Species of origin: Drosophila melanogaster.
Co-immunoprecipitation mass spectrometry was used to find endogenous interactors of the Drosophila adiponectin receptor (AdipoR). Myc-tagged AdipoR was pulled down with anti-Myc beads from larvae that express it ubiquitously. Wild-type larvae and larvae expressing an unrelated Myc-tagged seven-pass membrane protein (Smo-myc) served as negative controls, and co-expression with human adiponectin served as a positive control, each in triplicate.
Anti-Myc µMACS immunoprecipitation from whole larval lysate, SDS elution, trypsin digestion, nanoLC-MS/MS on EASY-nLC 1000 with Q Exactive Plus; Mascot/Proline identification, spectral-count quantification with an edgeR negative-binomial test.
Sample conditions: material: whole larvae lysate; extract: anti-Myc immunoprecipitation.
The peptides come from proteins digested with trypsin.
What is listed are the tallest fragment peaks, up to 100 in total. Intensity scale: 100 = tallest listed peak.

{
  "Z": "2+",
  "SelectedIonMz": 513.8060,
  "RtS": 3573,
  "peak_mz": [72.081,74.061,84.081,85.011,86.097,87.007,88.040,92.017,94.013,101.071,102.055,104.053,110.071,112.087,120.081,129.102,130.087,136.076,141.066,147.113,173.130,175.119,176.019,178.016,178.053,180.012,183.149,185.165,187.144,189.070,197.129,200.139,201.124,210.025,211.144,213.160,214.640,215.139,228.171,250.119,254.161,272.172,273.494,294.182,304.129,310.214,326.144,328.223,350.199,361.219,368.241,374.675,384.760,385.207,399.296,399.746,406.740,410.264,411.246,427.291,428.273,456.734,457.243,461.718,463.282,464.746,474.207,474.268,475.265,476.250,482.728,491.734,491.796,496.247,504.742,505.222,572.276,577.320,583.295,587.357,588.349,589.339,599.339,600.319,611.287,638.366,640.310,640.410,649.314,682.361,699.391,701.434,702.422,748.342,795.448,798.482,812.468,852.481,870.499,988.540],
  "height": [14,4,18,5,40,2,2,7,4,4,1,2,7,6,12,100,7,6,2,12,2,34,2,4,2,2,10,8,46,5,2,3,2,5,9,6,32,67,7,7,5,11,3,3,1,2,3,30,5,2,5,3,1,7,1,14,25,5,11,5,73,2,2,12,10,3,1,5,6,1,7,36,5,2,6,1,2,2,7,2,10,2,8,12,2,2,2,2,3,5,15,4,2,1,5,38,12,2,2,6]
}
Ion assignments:
- 175.119: y1 +R
- 428.273: y3 +PR
- 600.319: y5 +GD
- 699.391: y6 +V
- 350.199: y6++
- 812.468: y7 +L
- 406.740: y7++
- 463.282: y8++ +L
- 215.139: b2 +TL
- 328.223: b3 +L
- 427.291: b4 +V
- 599.339: b6 +GD
- 410.264: y3-H2O
- 411.246: y3-NH3
- 583.295: y5-NH3
- 682.361: y6-NH3
- 795.448: y7-NH3
- 197.129: b2-H2O
- 310.214: b3-H2O
- 74.061: a1
- 187.144: a2
- 399.296: a4
- 185.165: internal-LV-CO
- 213.160: internal-LV
- 254.161: internal-PR
- 385.207: internal-LVGD
- 72.081: imm V
- 86.097: imm L/I
- 88.040: imm D
- 112.087: imm R-NH3
Sequence: TLLVGDPRR
Confidence: very high
Molecular formula: C44H79N15O13; Calculated mass: 1025.5982 Da; Explained intensity: 48%; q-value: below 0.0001; Protein match: Small ribosomal subunit protein uS9 (RpS16, Q9W237); Residues: 120-128; Organism: Drosophila melanogaster; Measured neutral mass: 1025.597 Da; Residues the ladder does not order: G5-D6, P7-R8